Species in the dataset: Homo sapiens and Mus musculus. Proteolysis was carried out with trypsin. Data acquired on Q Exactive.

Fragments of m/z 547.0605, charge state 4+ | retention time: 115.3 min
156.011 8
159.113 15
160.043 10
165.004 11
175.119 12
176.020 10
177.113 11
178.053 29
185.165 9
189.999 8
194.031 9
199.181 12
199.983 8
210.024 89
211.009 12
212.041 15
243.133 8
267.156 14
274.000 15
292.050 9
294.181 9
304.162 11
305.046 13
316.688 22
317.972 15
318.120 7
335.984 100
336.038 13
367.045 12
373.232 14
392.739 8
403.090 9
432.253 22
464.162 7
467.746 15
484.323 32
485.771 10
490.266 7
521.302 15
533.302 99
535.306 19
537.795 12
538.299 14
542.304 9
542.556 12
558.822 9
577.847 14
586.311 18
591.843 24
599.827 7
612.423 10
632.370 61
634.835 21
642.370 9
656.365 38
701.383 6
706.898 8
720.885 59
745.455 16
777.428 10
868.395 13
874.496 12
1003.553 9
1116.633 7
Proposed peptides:
1. TRLIKGDGEVLEEIVTKER [0.99]
Mods: none
Formula: C94H165N27O32
Monoisotopic mass: 2184.2114 Da
Explained intensity: 47%
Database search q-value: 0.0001
Precursor neutral mass: 2184.213 Da
Stretches of unproven order: T1-I4, G6-D7, G8-E9
Ion assignments:
533.302	y_4
632.370	y_5
720.885	b_13^2+
656.365	b_12^2+
484.323	b_4
591.843	b_11^2+
316.688	y_5^2+
432.253	y_3
535.306	b_10^2+
745.455	y_6
373.232	y_6^2+
267.156	y_4^2+
175.119	y_1
874.496	y_7
542.556	prec-H2O^4+
304.162	y_2
612.423	b_5
777.428	b_14^2+
485.771	b_9^2+
1003.553	y_8
558.822	y_9^2+
243.133	internal-LE
392.739	b_7^2+
1116.633	y_9
599.827	y_10-NH3^2+
701.383	y_12^2+